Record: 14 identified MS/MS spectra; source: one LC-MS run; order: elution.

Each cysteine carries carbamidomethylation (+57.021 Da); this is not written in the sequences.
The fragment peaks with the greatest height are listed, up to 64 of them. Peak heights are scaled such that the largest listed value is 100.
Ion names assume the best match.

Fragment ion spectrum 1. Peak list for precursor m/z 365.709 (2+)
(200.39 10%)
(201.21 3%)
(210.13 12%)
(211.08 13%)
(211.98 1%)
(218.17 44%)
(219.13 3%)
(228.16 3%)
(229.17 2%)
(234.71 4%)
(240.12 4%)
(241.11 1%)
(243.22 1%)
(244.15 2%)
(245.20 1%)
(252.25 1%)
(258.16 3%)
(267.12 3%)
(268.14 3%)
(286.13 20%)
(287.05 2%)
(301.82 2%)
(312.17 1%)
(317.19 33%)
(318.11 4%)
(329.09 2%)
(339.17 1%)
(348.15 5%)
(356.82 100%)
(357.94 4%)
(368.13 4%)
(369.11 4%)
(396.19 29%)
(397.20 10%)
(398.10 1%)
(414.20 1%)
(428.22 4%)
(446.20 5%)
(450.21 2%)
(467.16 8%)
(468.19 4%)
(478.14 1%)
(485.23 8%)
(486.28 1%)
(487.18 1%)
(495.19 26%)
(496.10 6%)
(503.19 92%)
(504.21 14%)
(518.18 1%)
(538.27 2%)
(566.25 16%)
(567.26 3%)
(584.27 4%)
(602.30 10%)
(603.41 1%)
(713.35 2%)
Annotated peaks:
m/z 218.17: y2 +AK
m/z 317.19: y3 +V
m/z 446.20: y4 +E
m/z 503.19: y5 +G
m/z 602.30: y6 +V
m/z 228.16: b2 +QV
m/z 428.22: y4-H2O
m/z 210.13: b2-H2O
m/z 211.08: b2-NH3
m/z 267.12: b3-H2O
m/z 268.14: b3-NH3
m/z 396.19: b4-H2O
m/z 495.19: b5-H2O
m/z 566.25: b6-H2O
m/z 485.23: y5-H2O or a5
m/z 356.82: precursor-H2O++
m/z 397.20: b4-H2O M+1
m/z 496.10: b5-H2O M+1
m/z 504.21: y5 M+1
m/z 603.41: y6 M+1
Peptide: QVGEVAK - very strong, 99%
PTMs: none | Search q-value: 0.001 | From protein: Chaperone protein DnaK (dnaK, P17820) | Taxon: Bacillus subtilis

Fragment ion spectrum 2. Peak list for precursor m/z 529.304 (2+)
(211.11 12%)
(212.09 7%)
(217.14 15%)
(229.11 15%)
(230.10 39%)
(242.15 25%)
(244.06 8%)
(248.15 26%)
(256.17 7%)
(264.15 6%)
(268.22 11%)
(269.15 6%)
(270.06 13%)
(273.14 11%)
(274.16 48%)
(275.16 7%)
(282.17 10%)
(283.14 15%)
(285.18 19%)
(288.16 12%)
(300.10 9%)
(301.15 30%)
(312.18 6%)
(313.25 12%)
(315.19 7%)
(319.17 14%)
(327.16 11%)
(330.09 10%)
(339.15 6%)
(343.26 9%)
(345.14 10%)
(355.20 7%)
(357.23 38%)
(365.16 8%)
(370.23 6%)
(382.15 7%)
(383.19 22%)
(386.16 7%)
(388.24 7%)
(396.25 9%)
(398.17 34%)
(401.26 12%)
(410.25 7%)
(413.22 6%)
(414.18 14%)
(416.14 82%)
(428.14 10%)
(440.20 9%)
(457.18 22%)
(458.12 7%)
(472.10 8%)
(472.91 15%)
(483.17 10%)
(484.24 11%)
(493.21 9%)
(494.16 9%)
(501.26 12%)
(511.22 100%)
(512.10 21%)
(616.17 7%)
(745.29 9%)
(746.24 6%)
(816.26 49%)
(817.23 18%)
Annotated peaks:
m/z 274.16: y2 +VR
m/z 616.17: y5 +NID
m/z 745.29: y6 +E
m/z 816.26: y7 +A
m/z 472.91: y8++ +K
m/z 242.15: b2 +LK
m/z 313.25: b3 +A
m/z 256.17: y2-H2O
m/z 484.24: y4-H2O
m/z 285.18: a3
m/z 817.23: y7 M+1
Peptide: LKAENIDVR - very strong, 99%
PTMs: none | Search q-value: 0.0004 | From protein: SCO1 protein homolog (ypmQ, P54178) | Taxon: Bacillus subtilis

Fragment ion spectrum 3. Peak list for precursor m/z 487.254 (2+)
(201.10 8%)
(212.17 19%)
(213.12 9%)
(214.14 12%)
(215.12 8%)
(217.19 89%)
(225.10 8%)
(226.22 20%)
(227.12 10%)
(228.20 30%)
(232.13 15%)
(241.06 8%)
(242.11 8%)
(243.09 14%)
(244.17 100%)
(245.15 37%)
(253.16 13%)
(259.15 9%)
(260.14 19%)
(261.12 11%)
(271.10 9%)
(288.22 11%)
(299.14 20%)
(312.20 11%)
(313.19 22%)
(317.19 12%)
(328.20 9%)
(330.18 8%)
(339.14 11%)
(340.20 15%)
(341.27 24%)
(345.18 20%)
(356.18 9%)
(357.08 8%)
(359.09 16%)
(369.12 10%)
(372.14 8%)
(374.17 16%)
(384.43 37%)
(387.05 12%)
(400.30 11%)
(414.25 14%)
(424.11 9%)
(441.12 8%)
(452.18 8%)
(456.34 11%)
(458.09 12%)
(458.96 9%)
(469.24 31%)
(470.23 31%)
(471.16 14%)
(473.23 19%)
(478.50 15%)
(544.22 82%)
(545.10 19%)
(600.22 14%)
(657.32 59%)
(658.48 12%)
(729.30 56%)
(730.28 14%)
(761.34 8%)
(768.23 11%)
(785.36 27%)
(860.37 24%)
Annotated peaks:
m/z 244.17: y2 +PK
m/z 400.30: y4 +GV
m/z 201.10: y4++
m/z 600.22: y6 +EA
m/z 729.30: y7 +E
m/z 860.37: y8 +M
m/z 374.17: b3 +LME
m/z 356.18: b3-H2O
m/z 217.19: a2
m/z 478.50: precursor-H2O++
Peptide: LMEEAGVPK - very strong, 99%
PTMs: none | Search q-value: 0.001 | From protein: Betaine aldehyde dehydrogenase (gbsA, P71016) | Taxon: Bacillus subtilis

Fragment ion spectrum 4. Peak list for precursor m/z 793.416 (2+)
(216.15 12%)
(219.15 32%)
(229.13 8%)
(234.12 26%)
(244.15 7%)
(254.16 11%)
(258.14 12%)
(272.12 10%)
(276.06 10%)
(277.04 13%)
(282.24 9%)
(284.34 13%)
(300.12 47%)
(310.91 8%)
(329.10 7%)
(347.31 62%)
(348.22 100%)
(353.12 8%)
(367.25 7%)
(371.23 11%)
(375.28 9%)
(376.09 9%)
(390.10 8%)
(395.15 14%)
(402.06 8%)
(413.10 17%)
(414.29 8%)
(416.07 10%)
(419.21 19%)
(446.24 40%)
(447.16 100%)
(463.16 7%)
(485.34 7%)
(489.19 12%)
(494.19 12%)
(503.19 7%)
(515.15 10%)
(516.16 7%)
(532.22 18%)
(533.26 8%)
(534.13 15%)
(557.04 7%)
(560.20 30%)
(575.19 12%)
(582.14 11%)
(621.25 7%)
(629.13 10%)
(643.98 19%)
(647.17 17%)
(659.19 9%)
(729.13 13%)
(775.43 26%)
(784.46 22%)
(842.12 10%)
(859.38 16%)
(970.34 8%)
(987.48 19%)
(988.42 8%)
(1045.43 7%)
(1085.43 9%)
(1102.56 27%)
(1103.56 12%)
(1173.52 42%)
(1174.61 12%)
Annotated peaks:
m/z 276.06: y2 +EK
m/z 390.10: y3 +N
m/z 503.19: y4 +L
m/z 859.38: y7 +AER
m/z 987.48: y8 +Q
m/z 494.19: y8++
m/z 1102.56: y9 +D
m/z 1173.52: y10 +A
m/z 643.98: y11++ +L
m/z 729.13: y13++ +GI
m/z 300.12: b3 +EGI
m/z 413.10: b4 +L
m/z 258.14: y2-H2O
m/z 1085.43: y9-NH3
m/z 395.15: b4-H2O
m/z 272.12: a3
m/z 784.46: precursor-H2O++
m/z 988.42: y8 M+1
m/z 1103.56: y9 M+1
m/z 1174.61: y10 M+1
Peptide: EGILADQAERLNEK - very strong, 99%
PTMs: none | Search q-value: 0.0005 | From protein: Riboflavin biosynthesis protein RibD (ribD, P17618) | Taxon: Bacillus subtilis

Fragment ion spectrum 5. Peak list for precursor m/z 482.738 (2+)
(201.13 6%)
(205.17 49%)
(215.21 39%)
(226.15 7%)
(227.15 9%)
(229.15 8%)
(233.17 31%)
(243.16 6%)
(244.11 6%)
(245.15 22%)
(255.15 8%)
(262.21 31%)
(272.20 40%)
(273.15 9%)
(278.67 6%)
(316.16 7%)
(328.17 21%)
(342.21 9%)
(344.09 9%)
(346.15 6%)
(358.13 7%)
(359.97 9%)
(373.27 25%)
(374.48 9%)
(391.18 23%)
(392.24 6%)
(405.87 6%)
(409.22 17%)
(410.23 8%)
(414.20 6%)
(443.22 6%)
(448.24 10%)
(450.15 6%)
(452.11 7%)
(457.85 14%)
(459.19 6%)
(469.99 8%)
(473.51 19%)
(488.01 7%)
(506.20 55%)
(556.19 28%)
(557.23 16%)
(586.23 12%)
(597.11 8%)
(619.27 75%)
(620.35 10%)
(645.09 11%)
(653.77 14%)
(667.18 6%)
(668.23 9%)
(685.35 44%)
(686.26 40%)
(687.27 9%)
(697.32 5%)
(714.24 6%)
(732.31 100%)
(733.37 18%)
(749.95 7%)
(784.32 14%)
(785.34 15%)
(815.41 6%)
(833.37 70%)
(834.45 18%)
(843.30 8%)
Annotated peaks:
m/z 262.21: y2 +DK
m/z 391.18: y3 +E
m/z 506.20: y4 +D
m/z 619.27: y5 +L
m/z 732.31: y6 +L
m/z 833.37: y7 +T
m/z 233.17: b2 +MT
m/z 346.15: b3 +L
m/z 459.19: b4 +L
m/z 244.11: y2-H2O
m/z 245.15: y2-NH3
m/z 815.41: y7-H2O
m/z 328.17: b3-H2O
m/z 556.19: b5-H2O
m/z 685.35: b6-H2O
m/z 205.17: a2
m/z 392.24: y3 M+1
m/z 620.35: y5 M+1
m/z 733.37: y6 M+1
m/z 834.45: y7 M+1
Peptide: MTLLDEDK - very strong, 99%
PTMs: none | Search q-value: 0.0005 | From protein: Plipastatin synthase subunit C (ppsC, P39847) | Taxon: Bacillus subtilis

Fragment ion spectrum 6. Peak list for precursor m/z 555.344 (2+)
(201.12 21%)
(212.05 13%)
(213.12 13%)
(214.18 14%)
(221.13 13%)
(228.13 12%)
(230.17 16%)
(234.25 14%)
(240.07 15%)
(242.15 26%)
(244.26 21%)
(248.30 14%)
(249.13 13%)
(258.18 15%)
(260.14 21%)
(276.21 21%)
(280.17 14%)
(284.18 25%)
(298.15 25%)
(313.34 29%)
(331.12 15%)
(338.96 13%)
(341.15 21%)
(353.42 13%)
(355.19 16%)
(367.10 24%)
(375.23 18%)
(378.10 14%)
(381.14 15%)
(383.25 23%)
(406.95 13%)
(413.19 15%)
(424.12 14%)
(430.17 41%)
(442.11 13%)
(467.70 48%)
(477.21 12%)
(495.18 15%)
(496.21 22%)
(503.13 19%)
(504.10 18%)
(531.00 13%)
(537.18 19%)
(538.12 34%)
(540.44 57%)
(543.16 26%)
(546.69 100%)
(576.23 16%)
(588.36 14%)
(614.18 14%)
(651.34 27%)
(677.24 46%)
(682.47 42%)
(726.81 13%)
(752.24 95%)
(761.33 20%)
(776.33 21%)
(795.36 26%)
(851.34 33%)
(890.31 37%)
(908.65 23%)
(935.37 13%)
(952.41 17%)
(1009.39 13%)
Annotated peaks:
m/z 430.17: y4
m/z 543.16: y5 +I
m/z 406.95: y7++ +IR
m/z 298.15: b3 +SPL
m/z 935.37: b9
m/z 413.19: y4-NH3
m/z 280.17: b3-H2O
m/z 383.25: a4
m/z 546.69: precursor-H2O++
Peptide: SPLIRIPASR - strong, 85%
PTMs: none | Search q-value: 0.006 | From protein: Glutamine synthetase (glnA, P12425) | Taxon: Bacillus subtilis

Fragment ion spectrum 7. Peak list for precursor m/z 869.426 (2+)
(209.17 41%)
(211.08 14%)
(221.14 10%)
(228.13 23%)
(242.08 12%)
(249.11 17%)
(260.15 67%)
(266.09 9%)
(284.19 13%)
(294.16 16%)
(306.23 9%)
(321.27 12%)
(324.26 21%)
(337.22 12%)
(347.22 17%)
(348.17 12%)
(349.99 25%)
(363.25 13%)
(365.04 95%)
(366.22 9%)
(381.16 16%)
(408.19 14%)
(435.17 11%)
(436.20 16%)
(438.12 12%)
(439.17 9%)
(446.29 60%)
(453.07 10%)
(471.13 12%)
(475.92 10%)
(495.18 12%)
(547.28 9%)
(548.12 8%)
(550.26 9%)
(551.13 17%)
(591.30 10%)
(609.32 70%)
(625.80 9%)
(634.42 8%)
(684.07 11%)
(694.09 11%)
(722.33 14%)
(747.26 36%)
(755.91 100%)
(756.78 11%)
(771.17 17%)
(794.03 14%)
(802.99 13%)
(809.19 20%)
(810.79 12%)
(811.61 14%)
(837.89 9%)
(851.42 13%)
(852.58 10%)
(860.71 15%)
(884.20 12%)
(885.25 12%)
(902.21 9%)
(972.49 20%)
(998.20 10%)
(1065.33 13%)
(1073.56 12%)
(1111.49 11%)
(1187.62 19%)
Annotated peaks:
m/z 260.15: y2 +LK
m/z 446.29: y4 +GE
m/z 609.32: y5 +Y
m/z 722.33: y6 +I
m/z 972.49: y8 +YS
m/z 1073.56: y9 +T
m/z 1187.62: y10 +N
m/z 755.91: y13++ +HAD
m/z 228.13: b2 +VQ
m/z 365.04: b3 +H
m/z 436.20: b4 +A
m/z 551.13: b5 +D
m/z 591.30: y5-H2O
m/z 211.08: b2-NH3
m/z 347.22: b3-H2O
m/z 1111.49: b10-H2O
m/z 337.22: a3
m/z 408.19: a4
m/z 366.22: b3 M+1
Peptide: VQHADNTYSIYGELK - very strong, 99%
PTMs: none | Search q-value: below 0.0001 | From protein: Stage IV sporulation protein FA (spoIVFA, P26936) | Taxon: Bacillus subtilis

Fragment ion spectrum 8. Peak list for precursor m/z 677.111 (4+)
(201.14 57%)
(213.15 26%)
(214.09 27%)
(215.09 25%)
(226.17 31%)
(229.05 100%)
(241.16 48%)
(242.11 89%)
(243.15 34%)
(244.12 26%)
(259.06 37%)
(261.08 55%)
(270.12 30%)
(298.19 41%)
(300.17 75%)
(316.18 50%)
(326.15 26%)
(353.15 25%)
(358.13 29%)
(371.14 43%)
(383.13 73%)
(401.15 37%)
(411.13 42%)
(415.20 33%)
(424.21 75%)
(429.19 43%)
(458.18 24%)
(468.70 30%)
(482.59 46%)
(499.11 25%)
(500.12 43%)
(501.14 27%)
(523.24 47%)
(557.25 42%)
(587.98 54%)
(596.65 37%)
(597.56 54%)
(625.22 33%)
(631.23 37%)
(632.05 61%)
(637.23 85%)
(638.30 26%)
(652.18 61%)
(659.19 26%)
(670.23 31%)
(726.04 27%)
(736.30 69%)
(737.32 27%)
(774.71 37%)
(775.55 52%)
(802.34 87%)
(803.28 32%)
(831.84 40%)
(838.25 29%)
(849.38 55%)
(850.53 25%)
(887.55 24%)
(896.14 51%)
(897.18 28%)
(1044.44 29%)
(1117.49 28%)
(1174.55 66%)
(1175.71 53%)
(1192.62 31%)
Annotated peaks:
m/z 499.11: y9++
m/z 1192.62: y11 +PV
m/z 831.84: y15++
m/z 896.14: y16++ +E
m/z 802.34: b8
m/z 458.18: b9++ +I
m/z 1044.44: b10 +E
m/z 659.19: b18+++
m/z 242.11: y2-H2O or b2-H2O
m/z 803.28: b8 M+1
Peptide: KMEDAGLGIELVEQPVHKDDLAGLK - strong, 90%
PTMs: none | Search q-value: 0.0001 | From protein: L-Ala-D/L-Glu epimerase (ykfB, O34508) | Taxon: Bacillus subtilis

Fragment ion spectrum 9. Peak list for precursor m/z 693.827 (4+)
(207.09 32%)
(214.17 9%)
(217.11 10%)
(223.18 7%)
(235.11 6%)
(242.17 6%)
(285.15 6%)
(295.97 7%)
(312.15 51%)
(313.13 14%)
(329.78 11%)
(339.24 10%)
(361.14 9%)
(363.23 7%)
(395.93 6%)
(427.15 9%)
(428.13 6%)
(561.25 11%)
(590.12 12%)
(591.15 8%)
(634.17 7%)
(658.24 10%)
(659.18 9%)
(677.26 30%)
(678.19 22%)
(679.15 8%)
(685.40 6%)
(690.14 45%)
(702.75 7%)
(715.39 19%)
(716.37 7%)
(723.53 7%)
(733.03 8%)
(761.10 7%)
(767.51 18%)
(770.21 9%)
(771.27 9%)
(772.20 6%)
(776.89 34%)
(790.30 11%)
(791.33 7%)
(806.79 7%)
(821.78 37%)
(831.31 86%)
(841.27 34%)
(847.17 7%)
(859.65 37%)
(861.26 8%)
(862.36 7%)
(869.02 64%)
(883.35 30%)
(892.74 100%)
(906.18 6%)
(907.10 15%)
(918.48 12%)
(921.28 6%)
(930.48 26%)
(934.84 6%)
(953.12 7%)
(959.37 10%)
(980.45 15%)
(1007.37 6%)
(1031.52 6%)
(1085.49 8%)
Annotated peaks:
m/z 361.14: y3 +GER
m/z 561.25: y5 +SL
m/z 658.24: y6 +P
m/z 329.78: y6++
m/z 715.39: y7 +G
m/z 770.21: y13++
m/z 1085.49: y18++
m/z 235.11: b2 +SF
m/z 363.23: b3 +Q
m/z 217.11: b2-H2O
m/z 207.09: a2
m/z 716.37: y7 M+1
Peptide: SFQIQHETFDDRFCFVGPSLGER - strong, 90%
PTMs: only the fixed ones | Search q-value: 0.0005 | From protein: NDP-glycosyltransferase YjiC (yjiC, O34539) | Taxon: Bacillus subtilis

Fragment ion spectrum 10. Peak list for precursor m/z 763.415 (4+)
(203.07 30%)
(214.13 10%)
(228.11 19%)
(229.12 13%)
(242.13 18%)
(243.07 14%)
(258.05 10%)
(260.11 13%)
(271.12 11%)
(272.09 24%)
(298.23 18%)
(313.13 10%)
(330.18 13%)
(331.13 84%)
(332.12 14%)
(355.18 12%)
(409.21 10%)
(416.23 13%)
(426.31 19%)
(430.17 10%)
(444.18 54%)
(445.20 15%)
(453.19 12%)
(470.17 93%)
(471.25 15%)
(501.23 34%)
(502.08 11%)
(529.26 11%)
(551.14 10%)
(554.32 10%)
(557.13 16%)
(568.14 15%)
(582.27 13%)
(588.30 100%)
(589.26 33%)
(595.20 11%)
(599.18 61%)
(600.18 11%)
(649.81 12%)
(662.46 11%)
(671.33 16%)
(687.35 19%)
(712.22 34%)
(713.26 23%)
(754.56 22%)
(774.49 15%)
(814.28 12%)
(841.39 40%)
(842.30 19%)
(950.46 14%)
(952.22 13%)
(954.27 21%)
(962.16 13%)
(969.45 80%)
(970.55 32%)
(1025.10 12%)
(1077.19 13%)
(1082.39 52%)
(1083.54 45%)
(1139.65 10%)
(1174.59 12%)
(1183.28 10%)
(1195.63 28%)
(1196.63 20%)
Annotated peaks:
m/z 444.18: y4
m/z 501.23: y5 +G
m/z 588.30: y6 +S
m/z 687.35: y7 +V
m/z 774.49: y8 +S
m/z 671.33: y14++
m/z 962.16: y19++
m/z 1077.19: y21++ +TE
m/z 950.46: y27+++
m/z 203.07: b2 +TT
m/z 430.17: b4 +LN
m/z 271.12: y2-NH3
m/z 662.46: y14-H2O++
m/z 445.20: y4 M+1
m/z 502.08: y5 M+1
m/z 589.26: y6 M+1
Peptide: TTLNINIKTEPFSLHPGLANDSVSGGVIR - strong, 90%
PTMs: none | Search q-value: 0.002 | From protein: Oligopeptide-binding protein OppA (oppA, P24141) | Taxon: Bacillus subtilis

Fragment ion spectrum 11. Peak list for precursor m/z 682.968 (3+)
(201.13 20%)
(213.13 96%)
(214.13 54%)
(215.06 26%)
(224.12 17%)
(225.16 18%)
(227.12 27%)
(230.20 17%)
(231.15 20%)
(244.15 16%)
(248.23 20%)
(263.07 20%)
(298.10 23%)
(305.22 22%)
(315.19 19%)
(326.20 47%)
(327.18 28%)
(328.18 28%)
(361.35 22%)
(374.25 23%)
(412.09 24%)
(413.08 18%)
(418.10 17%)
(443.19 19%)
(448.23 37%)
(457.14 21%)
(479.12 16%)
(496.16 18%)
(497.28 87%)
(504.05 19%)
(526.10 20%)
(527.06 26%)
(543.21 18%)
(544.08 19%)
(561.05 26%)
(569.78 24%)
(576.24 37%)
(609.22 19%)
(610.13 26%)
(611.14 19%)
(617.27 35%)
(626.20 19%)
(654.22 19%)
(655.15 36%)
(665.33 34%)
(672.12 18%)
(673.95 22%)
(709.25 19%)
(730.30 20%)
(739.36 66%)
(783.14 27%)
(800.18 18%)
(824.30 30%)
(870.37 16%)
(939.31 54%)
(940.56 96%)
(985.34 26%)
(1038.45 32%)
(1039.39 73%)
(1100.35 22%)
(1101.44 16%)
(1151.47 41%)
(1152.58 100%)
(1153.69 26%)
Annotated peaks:
m/z 248.23: y2 +TK
m/z 361.35: y3 +L
m/z 448.23: y4 +S
m/z 576.24: y5 +Q
m/z 739.36: y6 +Y
m/z 870.37: y7 +M
m/z 985.34: y8 +D
m/z 1100.35: y9 +D
m/z 315.19: b2 +QW
m/z 544.08: b4 +ND
m/z 672.12: b5 +Q
m/z 231.15: y2-NH3
m/z 298.10: b2-NH3
m/z 412.09: b3-NH3
m/z 526.10: b4-H2O
m/z 527.06: b4-NH3
m/z 654.22: b5-H2O
m/z 655.15: b10++ or b5-NH3
m/z 800.18: b6 or b12++
m/z 1101.44: y9 M+1
Peptide: QWNDQQFDDMYQSLTK - very strong, 99%
PTMs: none | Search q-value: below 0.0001 | From protein: Penicillin-binding protein 3 (pbpC, P42971) | Taxon: Bacillus subtilis

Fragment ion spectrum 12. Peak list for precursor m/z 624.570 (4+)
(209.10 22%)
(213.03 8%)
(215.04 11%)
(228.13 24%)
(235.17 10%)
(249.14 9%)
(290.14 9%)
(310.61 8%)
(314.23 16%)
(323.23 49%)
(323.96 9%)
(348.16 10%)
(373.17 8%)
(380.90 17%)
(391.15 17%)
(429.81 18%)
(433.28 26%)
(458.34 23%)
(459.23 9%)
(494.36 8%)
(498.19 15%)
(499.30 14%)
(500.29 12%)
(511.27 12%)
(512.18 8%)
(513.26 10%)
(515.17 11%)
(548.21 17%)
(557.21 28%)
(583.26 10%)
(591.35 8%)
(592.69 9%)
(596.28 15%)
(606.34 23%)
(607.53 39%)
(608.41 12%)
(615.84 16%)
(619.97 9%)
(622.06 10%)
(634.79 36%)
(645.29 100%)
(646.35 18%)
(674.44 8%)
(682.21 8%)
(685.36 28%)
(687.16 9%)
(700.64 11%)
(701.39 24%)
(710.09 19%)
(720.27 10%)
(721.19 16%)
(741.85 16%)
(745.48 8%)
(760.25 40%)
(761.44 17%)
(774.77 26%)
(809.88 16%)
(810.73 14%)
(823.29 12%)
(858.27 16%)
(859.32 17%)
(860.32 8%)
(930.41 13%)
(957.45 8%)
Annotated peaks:
m/z 433.28: y4
m/z 548.21: y5 +D
m/z 645.29: y6 +P
m/z 323.23: y6++
m/z 760.25: y7 +D
m/z 859.32: y8 +V
m/z 930.41: y9 +A
m/z 710.09: b12++
m/z 682.21: b7-NH3
m/z 646.35: y6 M+1
m/z 761.44: y7 M+1
m/z 860.32: y8 M+1
Peptide: QPGPYGVPHIWWFAVDPDTGKK - strong, 90%
PTMs: none | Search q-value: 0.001 | From protein: S-(2-succino)cysteine N-acetyltransferase (scmL, P54951) | Taxon: Bacillus subtilis

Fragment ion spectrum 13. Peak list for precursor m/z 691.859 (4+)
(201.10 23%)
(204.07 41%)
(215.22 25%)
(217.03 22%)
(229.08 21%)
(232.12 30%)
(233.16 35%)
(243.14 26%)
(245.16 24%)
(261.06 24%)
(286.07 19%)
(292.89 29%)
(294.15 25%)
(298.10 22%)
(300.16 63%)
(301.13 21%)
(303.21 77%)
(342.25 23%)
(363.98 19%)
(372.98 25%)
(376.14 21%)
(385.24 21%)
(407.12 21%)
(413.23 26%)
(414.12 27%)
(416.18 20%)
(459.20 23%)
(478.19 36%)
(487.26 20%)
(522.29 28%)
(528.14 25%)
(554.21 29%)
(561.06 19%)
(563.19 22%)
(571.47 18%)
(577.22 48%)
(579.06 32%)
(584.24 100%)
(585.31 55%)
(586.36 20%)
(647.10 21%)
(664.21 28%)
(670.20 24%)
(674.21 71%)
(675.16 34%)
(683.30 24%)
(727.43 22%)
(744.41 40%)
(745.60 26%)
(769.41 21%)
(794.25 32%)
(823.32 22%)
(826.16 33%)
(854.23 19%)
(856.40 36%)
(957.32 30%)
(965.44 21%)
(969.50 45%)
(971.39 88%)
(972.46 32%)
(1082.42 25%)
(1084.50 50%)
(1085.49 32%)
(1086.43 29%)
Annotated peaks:
m/z 303.21: y2 +QR
m/z 416.18: y3 +L
m/z 584.24: y5 +PA
m/z 744.41: y6 +C
m/z 372.98: y6++
m/z 826.16: y15++
m/z 261.06: b2 +LF
m/z 376.14: b3 +D
m/z 727.43: y6-NH3
m/z 243.14: b2-H2O
m/z 233.16: a2
m/z 487.26: y4 or b4-H2O
m/z 1082.42: y21++ or b21-H2O++
Peptide: LFDEPTVAGLAAHLDLAQSACPALQR - strong, 90%
PTMs: only the fixed ones | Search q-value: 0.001 | From protein: Dimodular nonribosomal peptide synthase (dhbF, P45745) | Taxon: Bacillus subtilis

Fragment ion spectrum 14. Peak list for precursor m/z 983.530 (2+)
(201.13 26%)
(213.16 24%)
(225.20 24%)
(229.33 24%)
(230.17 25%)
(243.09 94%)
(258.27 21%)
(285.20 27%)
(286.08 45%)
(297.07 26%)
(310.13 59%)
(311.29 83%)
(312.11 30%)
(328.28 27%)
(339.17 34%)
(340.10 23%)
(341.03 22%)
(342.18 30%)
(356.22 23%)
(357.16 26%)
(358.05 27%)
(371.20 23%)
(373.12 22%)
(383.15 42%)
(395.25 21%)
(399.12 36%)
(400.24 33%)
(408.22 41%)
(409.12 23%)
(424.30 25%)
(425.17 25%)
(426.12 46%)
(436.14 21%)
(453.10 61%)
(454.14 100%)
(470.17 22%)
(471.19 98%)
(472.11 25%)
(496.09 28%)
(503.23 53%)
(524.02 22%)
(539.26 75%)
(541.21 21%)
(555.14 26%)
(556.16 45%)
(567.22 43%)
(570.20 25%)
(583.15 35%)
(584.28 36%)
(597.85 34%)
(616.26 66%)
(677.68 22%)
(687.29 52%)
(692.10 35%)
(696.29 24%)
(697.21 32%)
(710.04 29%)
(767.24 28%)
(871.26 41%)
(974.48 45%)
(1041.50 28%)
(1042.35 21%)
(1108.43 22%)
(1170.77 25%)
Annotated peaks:
m/z 503.23: y5
m/z 616.26: y6 +L
m/z 687.29: y7 +A
m/z 1041.50: y11
m/z 1170.77: y12 +E
m/z 692.10: y14++ +PD
m/z 243.09: b3 +ANG
m/z 356.22: b4 +I
m/z 471.19: b5 +D
m/z 584.28: b6 +I
m/z 371.20: y3-H2O
m/z 225.20: b3-H2O
m/z 339.17: b4-NH3
m/z 453.10: b5-H2O
m/z 454.14: b5-NH3
m/z 567.22: b6-NH3
m/z 974.48: precursor-H2O++
m/z 472.11: b5 M+1
m/z 1042.35: y11 M+1
Peptide: ANGIDIPDEGLALALGGLEK - very strong, 99%
PTMs: none | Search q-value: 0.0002 | From protein: Penicillin-binding protein 1F (pbpF, P38050) | Taxon: Bacillus subtilis

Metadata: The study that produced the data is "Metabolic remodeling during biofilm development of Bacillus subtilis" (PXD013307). Origin (species): Bacillus subtilis subsp. subtilis NCIB 3610 = ATCC 6051 = DSM 10. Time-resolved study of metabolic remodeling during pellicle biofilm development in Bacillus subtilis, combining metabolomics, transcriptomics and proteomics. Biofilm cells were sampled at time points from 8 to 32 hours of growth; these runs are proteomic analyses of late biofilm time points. Conditions of this sample: strain: NCIB 3610; material: pellicle biofilm cells; time: 32 h. Proteolytic enzyme: trypsin. Fragmented by HCD. MS2 resolution: low (0.5 m/z tolerance).